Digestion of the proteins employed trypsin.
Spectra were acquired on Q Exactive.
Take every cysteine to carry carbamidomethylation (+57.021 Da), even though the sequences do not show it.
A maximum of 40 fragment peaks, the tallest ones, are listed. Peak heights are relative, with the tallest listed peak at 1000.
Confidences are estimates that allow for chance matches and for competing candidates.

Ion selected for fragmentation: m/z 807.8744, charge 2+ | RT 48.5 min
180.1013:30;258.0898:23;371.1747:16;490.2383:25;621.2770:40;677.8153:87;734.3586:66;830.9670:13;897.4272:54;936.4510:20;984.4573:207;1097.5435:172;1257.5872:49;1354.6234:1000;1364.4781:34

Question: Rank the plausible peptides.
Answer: LM[Oxidation]PCLSYLMGGSNR
How sure: 99%
Close rivals: -

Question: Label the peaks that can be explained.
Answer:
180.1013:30 ?;258.0898:23 internal-PC;371.1747:16 internal-PCL;490.2383:25 y5;621.2770:40 y6;677.8153:87 y12^2;734.3586:66 y7;830.9670:13 ?;897.4272:54 y8;936.4510:20 ?;984.4573:207 y9;1097.5435:172 y10;1257.5872:49 y11;1354.6234:1000 y12;1364.4781:34 ?

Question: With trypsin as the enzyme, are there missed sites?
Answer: None.

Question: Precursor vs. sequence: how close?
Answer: From the calculated m/z, 807.8755, an error of -1.3 ppm follows.